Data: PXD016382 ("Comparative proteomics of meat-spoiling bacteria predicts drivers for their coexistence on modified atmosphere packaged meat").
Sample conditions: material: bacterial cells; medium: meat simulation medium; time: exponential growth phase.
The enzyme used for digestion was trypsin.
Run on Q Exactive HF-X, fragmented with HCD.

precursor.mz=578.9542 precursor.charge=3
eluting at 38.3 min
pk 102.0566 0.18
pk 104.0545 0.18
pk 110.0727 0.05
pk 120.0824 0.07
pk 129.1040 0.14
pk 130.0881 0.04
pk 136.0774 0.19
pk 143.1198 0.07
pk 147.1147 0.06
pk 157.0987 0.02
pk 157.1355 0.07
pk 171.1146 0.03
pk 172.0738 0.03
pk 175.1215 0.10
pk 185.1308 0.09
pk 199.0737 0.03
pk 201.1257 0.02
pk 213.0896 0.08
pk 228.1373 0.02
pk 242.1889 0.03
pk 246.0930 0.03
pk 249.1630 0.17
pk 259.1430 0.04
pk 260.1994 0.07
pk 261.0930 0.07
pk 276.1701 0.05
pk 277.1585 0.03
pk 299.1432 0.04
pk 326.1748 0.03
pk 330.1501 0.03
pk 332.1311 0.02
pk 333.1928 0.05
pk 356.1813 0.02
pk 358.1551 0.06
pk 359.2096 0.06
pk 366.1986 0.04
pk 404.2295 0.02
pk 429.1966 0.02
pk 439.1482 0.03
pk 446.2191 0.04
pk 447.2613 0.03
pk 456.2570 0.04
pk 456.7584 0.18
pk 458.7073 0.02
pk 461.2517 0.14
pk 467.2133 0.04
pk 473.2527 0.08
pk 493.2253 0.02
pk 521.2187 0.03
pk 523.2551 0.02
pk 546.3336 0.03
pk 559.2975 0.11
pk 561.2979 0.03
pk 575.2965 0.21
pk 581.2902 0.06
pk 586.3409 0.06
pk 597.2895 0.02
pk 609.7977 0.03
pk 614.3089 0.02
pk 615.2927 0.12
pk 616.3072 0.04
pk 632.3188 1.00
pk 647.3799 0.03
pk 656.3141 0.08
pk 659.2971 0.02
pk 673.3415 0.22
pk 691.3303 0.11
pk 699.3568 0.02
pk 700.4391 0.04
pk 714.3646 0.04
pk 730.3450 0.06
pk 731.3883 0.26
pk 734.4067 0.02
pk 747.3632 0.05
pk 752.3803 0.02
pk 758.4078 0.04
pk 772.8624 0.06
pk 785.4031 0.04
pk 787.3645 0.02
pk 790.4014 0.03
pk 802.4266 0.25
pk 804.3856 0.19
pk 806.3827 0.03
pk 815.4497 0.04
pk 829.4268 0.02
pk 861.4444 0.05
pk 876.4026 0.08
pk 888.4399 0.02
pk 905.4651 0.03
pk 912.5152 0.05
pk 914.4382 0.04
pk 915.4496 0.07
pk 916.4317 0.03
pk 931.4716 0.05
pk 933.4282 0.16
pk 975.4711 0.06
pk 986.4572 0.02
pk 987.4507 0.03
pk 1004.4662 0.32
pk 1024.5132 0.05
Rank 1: KGEMINMEAVGNGQTR (prob. 0.99)
Molecular formula: C69H119N23O25S2
Precursor error: +12.6 ppm
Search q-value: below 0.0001
From protein: Large ribosomal subunit assembly factor BipA (typA, A0AB35FWT7)
Location: 427-442
Explained peaks: 102.06 [E immonium]; 104.05 [M immonium]; 129.10 [int(VG-CO)]; 143.12 [int(AV-CO)]; 157.10 [int(VG)]; 171.11 [int(AV)]; 172.07 [int(GN)]; 175.12 [y1]; 228.14 [int(IN)]; 246.09 [int(NM)]; 259.14 [y2-NH3]; 261.09 [int(EM)]; 276.17 [y2]; 332.13 [int(MEA)]; 366.20 [y7++]; 404.23 [y3]; 458.71 [b8-NH3++]; 461.25 [y4]; 467.21 [b8++]; 559.30 [b5]; 575.30 [y5]; 614.31 [y6-H2O]; 615.29 [y6-NH3]; 632.32 [y6]; 656.31 [b6-NH3]; 673.34 [b6]; 714.36 [y7-NH3]; 730.35 [b14++]; 731.39 [y7]; 785.40 [y8-NH3]; 787.36 [b7-NH3]; 802.43 [y8]; 804.39 [b7]; 914.44 [y9-NH3]; 931.47 [y9]; 933.43 [b8]; 986.46 [b9-H2O]; 1004.47 [b9]